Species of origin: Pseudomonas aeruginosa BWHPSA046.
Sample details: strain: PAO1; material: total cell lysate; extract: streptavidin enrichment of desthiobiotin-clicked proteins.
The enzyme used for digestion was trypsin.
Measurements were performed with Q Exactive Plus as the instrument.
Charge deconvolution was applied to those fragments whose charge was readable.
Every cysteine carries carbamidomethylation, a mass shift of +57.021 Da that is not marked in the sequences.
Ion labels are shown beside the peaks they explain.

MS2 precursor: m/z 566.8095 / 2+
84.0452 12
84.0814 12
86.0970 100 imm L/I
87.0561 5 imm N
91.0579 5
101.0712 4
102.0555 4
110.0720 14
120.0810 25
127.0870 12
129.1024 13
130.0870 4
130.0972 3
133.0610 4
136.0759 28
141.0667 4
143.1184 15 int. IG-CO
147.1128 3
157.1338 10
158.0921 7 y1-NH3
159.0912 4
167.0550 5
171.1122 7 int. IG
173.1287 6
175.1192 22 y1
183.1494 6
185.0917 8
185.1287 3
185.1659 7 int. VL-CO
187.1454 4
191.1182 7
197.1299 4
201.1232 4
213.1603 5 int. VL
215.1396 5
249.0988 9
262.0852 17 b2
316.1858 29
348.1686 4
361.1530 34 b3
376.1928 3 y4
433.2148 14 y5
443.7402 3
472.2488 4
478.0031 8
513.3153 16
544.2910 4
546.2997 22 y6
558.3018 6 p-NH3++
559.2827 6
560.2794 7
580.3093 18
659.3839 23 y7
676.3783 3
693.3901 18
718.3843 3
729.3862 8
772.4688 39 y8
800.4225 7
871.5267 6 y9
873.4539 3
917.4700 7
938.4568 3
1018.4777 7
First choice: M[Oxidation]NVLIIGSGGR (confidence 0.99)
Calculated mass: 1131.6070 Da
Explained intensity: 47%
Bond coverage: 7 of 10
Source protein: Phosphoribosylamine--glycine ligase (purD, Q9HUV8)
Precursor neutral mass: 1131.604 Da
Stretches of unproven order: M1-N2, S8-G10